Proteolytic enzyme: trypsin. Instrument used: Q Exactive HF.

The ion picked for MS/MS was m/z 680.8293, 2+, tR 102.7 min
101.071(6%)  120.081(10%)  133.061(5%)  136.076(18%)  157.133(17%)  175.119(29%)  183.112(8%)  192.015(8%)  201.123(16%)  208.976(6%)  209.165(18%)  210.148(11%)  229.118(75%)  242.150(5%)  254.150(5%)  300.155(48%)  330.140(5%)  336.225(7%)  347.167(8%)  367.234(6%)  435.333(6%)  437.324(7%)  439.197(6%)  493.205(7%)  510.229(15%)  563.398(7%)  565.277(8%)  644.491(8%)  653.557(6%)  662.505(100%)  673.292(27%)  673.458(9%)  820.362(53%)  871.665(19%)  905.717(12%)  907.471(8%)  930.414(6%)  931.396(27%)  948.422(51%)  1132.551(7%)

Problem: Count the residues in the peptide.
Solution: Length: 11 residues.

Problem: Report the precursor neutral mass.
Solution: A neutral mass of 1359.644 Da follows from (m/z − 1.00728) × 2.

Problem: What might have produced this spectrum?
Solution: LDAIQFYYGDR, very strong

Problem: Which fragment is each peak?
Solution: y1 = 175.119 | y3 = 347.167 | y4 = 510.229 | y5 = 673.292 | y6 = 820.362 | y7 = 948.422 | y9 = 1132.551 | b2 = 229.118 | b3 = 300.155 | y3-NH3 = 330.140 | y4-NH3 = 493.205 | y7-H2O = 930.414 | y7-NH3 = 931.396 | a2 = 201.123 | int IQ = 242.150 | int QFY = 439.197 | imm Q = 101.071 | imm F = 120.081 | imm Y = 136.076